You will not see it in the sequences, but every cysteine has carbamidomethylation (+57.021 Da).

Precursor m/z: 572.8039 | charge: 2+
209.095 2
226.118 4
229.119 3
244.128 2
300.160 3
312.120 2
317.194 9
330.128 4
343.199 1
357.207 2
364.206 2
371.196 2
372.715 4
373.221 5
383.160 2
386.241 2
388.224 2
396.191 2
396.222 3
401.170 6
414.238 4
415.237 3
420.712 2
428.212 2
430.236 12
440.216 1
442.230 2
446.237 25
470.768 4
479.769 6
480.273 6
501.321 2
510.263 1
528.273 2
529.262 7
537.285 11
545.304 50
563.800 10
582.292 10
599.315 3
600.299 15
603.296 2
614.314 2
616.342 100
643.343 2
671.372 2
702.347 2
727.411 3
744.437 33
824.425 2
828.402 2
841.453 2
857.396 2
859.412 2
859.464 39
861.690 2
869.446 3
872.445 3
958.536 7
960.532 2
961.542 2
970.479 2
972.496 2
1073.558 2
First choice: ADVDKAVEAAR
Est. probability: 0.99
Modifications: none
Calculated monoisotopic mass: 1143.5884 Da
Bond coverage: 9 of 10
Order taken from the database: none
Fragment annotation:
616.342	y(6)
545.304	y(5)
859.464	y(8)
744.437	y(7)
446.237	y(4)
600.299	b(6)
430.236	y(8) 2+
537.285	y(10) 2+
563.800	precursor-H2O 2+
582.292	b(6)-H2O
317.194	y(3)
529.262	b(5)
958.536	y(9)
401.170	b(4)
480.273	y(9) 2+ isotope
479.769	y(9) 2+
470.768	y(9)-H2O 2+
330.128	int(DVD)
599.315	y(6)-NH3
727.411	y(7)-NH3
300.160	y(6)-NH3 2+
229.119	int(VE)
1073.558	y(10)
528.273	y(5)-NH3
970.479	b(10)
371.196	int(AVEA)
364.206	y(7)-NH3 2+
244.128	int(DK)
383.160	b(4)-H2O
828.402	b(8)
841.453	y(8)-H2O
343.199	int(VDK)

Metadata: The analysed material came from Adineta vaga. Sample conditions: material: whole animal soluble protein extract. Digestion protease: trypsin. Spectra were acquired on timsTOF Pro.